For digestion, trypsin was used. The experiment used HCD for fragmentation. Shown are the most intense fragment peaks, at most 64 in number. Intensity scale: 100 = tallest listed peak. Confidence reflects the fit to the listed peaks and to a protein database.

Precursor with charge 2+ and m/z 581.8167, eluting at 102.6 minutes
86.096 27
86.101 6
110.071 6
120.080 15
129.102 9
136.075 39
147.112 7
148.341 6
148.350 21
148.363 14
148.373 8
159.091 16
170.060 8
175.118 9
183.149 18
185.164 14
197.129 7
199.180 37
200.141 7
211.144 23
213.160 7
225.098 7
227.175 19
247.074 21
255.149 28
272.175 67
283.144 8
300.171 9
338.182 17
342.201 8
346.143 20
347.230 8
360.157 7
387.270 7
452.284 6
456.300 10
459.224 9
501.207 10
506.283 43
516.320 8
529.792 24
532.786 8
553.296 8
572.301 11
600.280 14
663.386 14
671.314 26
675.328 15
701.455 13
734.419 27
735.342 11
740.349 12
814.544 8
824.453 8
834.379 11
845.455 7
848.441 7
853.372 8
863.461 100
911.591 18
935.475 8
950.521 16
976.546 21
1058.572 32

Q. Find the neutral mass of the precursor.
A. 1161.619 Da = 2 × (m/z − 1.00728).

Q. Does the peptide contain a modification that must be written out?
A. No modifications to list.

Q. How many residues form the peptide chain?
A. 9 amino acid residues.

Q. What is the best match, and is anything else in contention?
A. WIEAFEVIR, 0.99

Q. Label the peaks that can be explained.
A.
* 175.118 = y(1)
* 387.270 = y(3)
* 516.320 = y(4)
* 663.386 = y(5)
* 734.419 = y(6)
* 863.461 = y(7)
* 976.546 = y(8)
* 300.171 = b(2)
* 845.455 = y(7)-H2O
* 272.175 = a(2)
* 342.201 = int. EVI
* 86.096 = Imm-L/I
* 120.080 = Imm-F
* 159.091 = Imm-W